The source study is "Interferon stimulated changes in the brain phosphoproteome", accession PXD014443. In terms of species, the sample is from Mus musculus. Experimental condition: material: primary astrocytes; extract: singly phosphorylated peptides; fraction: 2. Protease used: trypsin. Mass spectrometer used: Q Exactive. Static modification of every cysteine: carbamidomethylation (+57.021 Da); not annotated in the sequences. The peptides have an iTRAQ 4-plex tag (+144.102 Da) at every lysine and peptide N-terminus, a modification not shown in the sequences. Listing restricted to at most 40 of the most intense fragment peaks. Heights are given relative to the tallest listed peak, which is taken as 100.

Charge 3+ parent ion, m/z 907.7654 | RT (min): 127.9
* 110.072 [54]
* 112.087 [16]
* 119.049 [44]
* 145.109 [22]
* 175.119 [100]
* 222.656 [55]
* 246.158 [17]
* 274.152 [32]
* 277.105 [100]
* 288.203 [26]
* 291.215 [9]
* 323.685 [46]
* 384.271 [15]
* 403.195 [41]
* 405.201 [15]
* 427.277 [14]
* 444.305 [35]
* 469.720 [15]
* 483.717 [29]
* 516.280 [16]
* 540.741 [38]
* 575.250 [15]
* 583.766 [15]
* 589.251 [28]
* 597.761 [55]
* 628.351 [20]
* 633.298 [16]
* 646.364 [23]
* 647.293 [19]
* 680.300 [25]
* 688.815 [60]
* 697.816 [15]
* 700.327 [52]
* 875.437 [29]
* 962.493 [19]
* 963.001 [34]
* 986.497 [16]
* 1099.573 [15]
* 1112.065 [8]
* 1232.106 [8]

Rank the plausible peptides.
EEIS(+79.97)DHENNVTILLEDSDLRR - secure, 99%

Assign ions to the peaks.
| m/z | ion |
|---|---|
| 175.119 | y1 |
| 222.656 | y3++ |
| 597.761 | b9-H3PO4++ |
| 110.072 | imm(H) |
| 700.327 | b5-H3PO4 |
| 323.685 | y5++ |
| 403.195 | b2 |
| 540.741 | b8-H3PO4++ |
| 444.305 | y3 |
| 963.001 | y16++ iso1 |
| 274.152 | b1 |
| 483.717 | b7-H3PO4++ |
| 646.364 | y5 |
| 145.109 | cleaved tag |
| 628.351 | y5-H2O |
| 962.493 | y16++ |
| 647.293 | b10-H3PO4++ |
| 246.158 | a1 |
| 112.087 | imm(R-NH3) |
| 516.280 | b3 |
| 986.497 | y8-NH3 |
| 697.816 | b11-H3PO4++ |
| 1099.573 | y9-NH3 |
| 427.277 | y3-NH3 |

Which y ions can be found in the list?
y1, y3, y5 and y16.

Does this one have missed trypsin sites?
1 missed: after R20.

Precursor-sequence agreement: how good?
Referenced to the computed m/z of 907.7665, the error is -1.2 ppm.

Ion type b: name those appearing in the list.
b1, b2 and b3.